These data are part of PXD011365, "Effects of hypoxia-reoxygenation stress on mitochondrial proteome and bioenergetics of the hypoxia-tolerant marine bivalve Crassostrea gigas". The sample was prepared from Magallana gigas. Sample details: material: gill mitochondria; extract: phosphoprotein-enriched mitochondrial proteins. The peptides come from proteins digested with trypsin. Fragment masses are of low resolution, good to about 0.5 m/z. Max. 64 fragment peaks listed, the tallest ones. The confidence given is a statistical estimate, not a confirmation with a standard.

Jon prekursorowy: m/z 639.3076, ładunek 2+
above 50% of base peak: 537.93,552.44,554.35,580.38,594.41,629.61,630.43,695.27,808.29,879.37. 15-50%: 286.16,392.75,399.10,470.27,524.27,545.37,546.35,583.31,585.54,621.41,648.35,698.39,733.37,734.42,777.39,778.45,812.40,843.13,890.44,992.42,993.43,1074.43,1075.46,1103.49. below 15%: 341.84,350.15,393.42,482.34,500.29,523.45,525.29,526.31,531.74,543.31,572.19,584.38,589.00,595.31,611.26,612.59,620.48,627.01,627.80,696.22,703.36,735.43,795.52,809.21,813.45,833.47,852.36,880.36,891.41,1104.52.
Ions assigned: 286.16 is b3; 399.10 is b4; 470.27 is b5; 546.35 is y10²⁺; 580.38 is y5; 583.31 is b6; 584.38 is b6 iso1; 630.43 is precursor-H2O²⁺; 695.27 is y6; 696.22 is y6 iso1; 698.39 is b7; 808.29 is y7; 809.21 is y7 iso1; 879.37 is y8; 880.36 is y8 iso1; 992.42 is y9; 993.43 is y9 iso1; 1103.49 is a11
Best candidate: DAVLALDGC(cam)ESK, 0.99
Modified residues: carbamidomethylation on C9
Elemental formula: C52H88N14O21S
Calculated monoisotopic mass: 1276.5969 Da
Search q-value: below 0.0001
Protein match: Uncharacterized protein (A0A8W8LLD9)
Species: Magallana gigas
Measured neutral mass: 1276.601 Da